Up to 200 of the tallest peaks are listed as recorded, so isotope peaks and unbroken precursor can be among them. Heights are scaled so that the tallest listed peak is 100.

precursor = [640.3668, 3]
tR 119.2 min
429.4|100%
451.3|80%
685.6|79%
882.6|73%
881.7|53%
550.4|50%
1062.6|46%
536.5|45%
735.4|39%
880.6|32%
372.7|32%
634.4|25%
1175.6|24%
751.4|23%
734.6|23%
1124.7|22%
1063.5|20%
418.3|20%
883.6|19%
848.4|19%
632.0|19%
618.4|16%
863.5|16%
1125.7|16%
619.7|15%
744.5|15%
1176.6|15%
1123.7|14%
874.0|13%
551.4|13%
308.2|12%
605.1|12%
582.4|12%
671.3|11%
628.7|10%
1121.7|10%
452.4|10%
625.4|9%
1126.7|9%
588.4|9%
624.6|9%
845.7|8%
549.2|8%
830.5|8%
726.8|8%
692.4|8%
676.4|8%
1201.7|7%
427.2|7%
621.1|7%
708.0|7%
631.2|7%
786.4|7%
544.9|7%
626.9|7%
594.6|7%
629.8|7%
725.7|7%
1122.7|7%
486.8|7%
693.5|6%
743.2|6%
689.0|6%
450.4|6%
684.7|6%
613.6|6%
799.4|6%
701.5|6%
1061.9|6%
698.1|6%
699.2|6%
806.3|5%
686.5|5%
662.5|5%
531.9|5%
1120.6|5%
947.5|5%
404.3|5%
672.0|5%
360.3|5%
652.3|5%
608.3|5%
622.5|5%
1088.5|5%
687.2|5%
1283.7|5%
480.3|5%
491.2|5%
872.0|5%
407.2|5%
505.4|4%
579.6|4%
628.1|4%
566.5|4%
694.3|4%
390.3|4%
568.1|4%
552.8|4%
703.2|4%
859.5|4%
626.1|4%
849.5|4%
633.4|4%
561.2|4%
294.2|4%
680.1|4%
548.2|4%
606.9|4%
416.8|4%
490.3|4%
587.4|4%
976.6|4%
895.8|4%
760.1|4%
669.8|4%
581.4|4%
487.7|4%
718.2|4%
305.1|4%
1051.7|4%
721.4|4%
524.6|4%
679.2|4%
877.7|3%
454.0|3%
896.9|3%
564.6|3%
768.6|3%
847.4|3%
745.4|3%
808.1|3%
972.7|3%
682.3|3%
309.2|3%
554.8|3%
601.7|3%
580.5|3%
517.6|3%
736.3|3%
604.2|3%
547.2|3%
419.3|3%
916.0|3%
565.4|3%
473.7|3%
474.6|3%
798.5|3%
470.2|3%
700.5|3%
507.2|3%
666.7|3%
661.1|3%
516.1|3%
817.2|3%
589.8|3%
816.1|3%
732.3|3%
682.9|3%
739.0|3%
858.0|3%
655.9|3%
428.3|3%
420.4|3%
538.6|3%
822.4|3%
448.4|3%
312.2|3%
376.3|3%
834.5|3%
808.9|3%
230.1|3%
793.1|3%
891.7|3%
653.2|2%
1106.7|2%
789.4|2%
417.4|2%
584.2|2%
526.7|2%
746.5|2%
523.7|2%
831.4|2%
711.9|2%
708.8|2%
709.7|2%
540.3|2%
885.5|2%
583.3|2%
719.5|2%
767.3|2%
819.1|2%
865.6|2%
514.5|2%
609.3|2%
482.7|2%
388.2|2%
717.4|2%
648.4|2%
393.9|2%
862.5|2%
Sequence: [TMTpro]-ISMPDVDLH[Carbamidomethyl]VK[TMTpro] - 90%
Chemical formula: C73[13C]14H145N17[15N]4O24S | Bond coverage: 9 of 10 | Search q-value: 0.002 | Protein: Neuroblast differentiation-associated protein AHNAK (AHNAK, Q09666) | Protein positions: 697-707 | Organism: Homo sapiens
Explained peaks:
| m/z | ion |
|---|---|
| 451.3 | y1 +K[TMTpro] |
| 550.4 | y2 +V |
| 744.5 | y3 +H[Carbamidomethyl] |
| 372.7 | y3²⁺ |
| 429.4 | y4²⁺ +L |
| 536.5 | y6²⁺ +VD |
| 1283.7 | y8 +PD |
| 751.4 | y10²⁺ +SM |
| 418.3 | b1 +[TMTpro]-I |
| 505.4 | b2 +S |
| 848.4 | b5 +MPD |
| 947.5 | b6 +V |
| 1062.6 | b7 +D |
| 1175.6 | b8 +L |
| 588.4 | b8²⁺ |
| 685.6 | b9²⁺ +H[Carbamidomethyl] |
| 735.4 | b10²⁺ +V |
| 618.4 | b3-H2O |
| 634.4 | prec-H2O³⁺ |
| 419.3 | b1 13C |
| 452.4 | y1 13C |
| 551.4 | y2 13C |
| 745.4 | y3 13C |
| 849.5 | b5 13C |
| 1063.5 | b7 13C |
| 1176.6 | b8 13C |

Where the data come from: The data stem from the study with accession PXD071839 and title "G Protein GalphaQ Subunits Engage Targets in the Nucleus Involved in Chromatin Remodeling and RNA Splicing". This one is from Homo sapiens. The sample: strain: HEK293A; material: cells; extract: streptavidin pulldown of biotinylated proteins; multiplexed conditions: Galphaq(Q209L)-TurboID, Galphaq(wild type)-TurboID, TurboID-CaaX control. Proteins were subjected to digestion with trypsin. Fragmentation: CID; instrument: Orbitrap Fusion. Expect fragment mass errors of up to 0.5 m/z.